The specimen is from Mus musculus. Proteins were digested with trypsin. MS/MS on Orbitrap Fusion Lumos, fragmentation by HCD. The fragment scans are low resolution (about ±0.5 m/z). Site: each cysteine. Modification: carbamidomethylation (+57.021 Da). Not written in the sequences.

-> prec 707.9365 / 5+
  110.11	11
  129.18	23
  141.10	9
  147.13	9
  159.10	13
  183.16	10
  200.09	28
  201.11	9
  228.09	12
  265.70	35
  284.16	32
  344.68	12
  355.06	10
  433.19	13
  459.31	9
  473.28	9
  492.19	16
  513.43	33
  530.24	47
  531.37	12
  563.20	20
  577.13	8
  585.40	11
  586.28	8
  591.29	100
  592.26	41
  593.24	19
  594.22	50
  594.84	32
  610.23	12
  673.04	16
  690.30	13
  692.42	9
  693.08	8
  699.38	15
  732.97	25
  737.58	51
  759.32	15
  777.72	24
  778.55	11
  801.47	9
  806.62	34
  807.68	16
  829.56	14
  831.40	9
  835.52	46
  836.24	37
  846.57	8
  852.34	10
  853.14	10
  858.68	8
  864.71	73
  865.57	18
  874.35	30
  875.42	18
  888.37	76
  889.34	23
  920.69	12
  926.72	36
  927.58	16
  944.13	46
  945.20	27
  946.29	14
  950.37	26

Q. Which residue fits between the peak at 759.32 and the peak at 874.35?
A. The spacing comes out at 115.03. That corresponds to aspartate (D), residue mass 115.03.

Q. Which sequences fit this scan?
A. KYEAVPADASSSSEVKGEMWCVVHGTSLPGNSR
Match confidence: high, 99%
Not ruled out: none

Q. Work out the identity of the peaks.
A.
imm. H	110.11
imm. W	159.10
y5(2+)	265.70
b6(2+)	344.68
y4	433.19
b9(2+)	473.28
b4	492.19
y10(2+)	513.43
y5	530.24
y5 iso1	531.37
b5	591.29
b5 iso1	592.26
y13(2+)	692.42
b7	759.32
y22(3+)	806.62
y8	831.40
y23(3+)	835.52
y24(3+)	864.71
b8	874.35
b8 iso1	875.42
y9	888.37
y9 iso1	889.34
y26(3+)	926.72
y17(2+)	944.13
y27(3+)	950.37

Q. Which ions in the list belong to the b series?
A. b4, b5, b6, b7, b8 and b9.